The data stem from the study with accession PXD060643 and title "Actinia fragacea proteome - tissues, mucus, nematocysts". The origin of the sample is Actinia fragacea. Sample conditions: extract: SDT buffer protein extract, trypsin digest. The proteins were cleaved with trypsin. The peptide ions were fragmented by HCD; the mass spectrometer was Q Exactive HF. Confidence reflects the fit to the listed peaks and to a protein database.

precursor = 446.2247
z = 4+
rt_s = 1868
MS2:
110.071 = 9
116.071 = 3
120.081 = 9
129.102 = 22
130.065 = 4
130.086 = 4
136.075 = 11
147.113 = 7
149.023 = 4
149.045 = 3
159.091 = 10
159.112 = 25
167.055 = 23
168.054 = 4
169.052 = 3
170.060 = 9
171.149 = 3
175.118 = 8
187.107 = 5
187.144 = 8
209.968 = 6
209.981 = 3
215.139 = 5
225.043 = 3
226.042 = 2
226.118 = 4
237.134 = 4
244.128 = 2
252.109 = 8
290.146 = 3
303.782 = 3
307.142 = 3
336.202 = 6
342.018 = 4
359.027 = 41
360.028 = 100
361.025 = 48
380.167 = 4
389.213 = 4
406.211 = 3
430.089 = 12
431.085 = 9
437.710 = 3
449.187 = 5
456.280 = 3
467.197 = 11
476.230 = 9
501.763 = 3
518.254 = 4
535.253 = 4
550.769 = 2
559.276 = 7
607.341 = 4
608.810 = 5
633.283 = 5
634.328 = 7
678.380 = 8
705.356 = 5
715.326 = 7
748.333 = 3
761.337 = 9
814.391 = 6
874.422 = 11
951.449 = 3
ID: NHQSVVDKLQDEVDR (near certain)
Modifications: none
Molecular formula: C73H120N24O28
Mass error: -0.4 ppm
Matched intensity: 18%
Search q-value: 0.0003
From protein: Major antigen-like (LOC116302485, A0A6P8ILG1)
Residues: 707-721
Order not fixed by the main ion series: N1-H2
What each peak is: y1 = 175.118; y2 = 290.146; y3 = 389.213; y4 = 518.254; y5 = 633.283; y6 = 761.337; y7 = 874.422; y7^2+ = 437.710; y8^2+ = 501.763; y9^2+ = 559.276; y10^2+ = 608.810; y10^3+ = 406.211; b2 = 252.109; b3 = 380.167; b4 = 467.197; y9-17^2+ = 550.769; b4-18 = 449.187; immonium H = 110.071